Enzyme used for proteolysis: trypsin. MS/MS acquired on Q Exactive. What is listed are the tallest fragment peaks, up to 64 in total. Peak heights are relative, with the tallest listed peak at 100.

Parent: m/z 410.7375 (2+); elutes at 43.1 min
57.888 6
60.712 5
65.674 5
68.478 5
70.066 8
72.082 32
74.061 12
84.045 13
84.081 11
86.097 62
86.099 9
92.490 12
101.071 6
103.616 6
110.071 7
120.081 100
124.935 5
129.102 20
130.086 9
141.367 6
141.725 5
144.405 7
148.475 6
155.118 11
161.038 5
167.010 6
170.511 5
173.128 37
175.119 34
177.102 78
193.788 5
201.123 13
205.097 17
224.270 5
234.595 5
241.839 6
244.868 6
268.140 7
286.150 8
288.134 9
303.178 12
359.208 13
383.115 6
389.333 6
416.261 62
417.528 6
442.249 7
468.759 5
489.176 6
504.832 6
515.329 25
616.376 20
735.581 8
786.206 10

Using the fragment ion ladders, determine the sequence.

At charge 2+, a precursor m/z of 410.7375 gives a neutral mass of 819.460 Da.

y ladder as read from the C-terminus, with water plus a proton (19.018) as the base:
y1 175.119: +156.101 = R
y2 303.178: +128.059 = Q
y3 416.261: +113.083 = L/I
y4 515.329: +99.068 = V
y5 616.376: +101.047 = T
Interval from the last y ion to the full peptide (MH+): 204.09 = a gap, perhaps F + G

Together the steps give [204.09]TVLQR, with each open stretch written as its mass. L is written for L/I.

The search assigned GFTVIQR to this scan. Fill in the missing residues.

GF weighs 204.090, for the gap of 204.09.
The peptide's calculated mass is 819.460 Da.

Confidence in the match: 99%
Peak identities: 72.08 = immonium V, 74.06 = immonium T, 84.05 = immonium Q-NH3, 86.10 = immonium L/I, 101.07 = immonium Q, 120.08 = immonium F, 173.13 = int TV-CO, 175.12 = y1, 177.10 = a2, 201.12 = int TV, 205.10 = b2, 286.15 = y2-NH3, 288.13 = b3-H2O, 303.18 = y2, 416.26 = y3, 515.33 = y4, 616.38 = y5